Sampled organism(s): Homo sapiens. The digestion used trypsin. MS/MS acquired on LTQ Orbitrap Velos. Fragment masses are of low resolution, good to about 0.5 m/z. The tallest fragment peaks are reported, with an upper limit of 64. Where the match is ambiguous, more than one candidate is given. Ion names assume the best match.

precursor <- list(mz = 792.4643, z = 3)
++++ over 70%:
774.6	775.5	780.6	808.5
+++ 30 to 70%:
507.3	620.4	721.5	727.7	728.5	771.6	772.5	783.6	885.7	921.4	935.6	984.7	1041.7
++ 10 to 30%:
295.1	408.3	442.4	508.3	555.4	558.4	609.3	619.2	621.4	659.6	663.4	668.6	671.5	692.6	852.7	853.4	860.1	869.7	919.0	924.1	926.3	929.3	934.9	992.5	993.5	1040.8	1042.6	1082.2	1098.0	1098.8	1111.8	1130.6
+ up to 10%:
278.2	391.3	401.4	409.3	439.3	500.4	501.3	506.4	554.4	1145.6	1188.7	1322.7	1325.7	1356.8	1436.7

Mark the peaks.
295.1 = y2 +NR(+6), 408.3 = y3 +L, 507.3 = y4 +V, 620.4 = y5 +L, 721.5 = y6 +T, 808.5 = y7 +S, 921.4 = y8 +L, 992.5 = y9 +A, 442.4 = b4, 555.4 = b5 +I, 668.6 = b6 +I, 692.6 = b13^2+, 727.7 = b14^2+ +A, 934.9 = b18^2+, 984.7 = b19^2+ +V, 1098.0 = b21^2+ +LN, 391.3 = y3-NH3, 1436.7 = b14-H2O, 775.5 = b15-H2O^2+, 869.7 = b17-H2O^2+, 409.3 = y3 13C, 508.3 = y4 13C, 621.4 = y5 13C

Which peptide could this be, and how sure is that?
K(+4)PLVIIAEDVDGEALSTLVLNR(+6) (firm)

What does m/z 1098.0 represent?
The identity of the m/z 1098.0 peak is b21^2+: the first 21 residues (KPLVIIAEDVDGEALSTLVLN), charge 2+.